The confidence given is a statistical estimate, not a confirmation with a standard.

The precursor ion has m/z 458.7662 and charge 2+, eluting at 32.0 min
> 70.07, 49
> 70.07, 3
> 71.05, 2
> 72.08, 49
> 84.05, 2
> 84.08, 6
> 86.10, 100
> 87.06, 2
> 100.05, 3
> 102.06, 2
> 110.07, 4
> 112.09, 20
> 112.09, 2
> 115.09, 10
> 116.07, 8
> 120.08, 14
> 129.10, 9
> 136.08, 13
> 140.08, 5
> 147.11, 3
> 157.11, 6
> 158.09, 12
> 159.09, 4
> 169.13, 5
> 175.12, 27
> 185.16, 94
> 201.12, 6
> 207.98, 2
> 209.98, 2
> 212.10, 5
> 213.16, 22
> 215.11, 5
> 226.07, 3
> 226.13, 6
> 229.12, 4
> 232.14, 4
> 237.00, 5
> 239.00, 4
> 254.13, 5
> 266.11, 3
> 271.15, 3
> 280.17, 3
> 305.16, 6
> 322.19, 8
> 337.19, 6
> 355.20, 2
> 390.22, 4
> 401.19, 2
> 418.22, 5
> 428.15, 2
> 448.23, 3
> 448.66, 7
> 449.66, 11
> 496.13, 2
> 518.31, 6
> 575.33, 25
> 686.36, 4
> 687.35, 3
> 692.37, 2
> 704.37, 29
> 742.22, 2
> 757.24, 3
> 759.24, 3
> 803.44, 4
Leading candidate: LVEGPVFR
Est. probability: 99%
Runners-up: none close
Calculated monoisotopic mass: 915.5178 Da
Error: +0.0 ppm
Bond coverage: 6 of 7
Neutral mass: 915.518 Da
Ion assignments: 70.07 (P immonium), 72.08 (V immonium), 84.05 (E-H2O immonium), 86.10 (L/I immonium), 102.06 (E immonium), 112.09 (R-NH3 immonium), 120.08 (F immonium), 157.11 (y1-H2O), 158.09 (y1-NH3), 175.12 (y1), 185.16 (a2), 201.12 (internal-VE-CO), 213.16 (b2), 229.12 (internal-VE), 305.16 (y2-NH3), 322.19 (y2), 518.31 (y4), 575.33 (y5), 686.36 (y6-H2O), 687.35 (y6-NH3), 704.37 (y6), 803.44 (y7)

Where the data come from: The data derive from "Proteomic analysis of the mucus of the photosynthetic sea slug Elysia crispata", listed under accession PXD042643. The sample was obtained from Elysia crispata. Sample conditions: material: mucus; time: adult. Peptides were produced with trypsin as the protease. Recorded with HCD fragmentation (instrument: Q Exactive).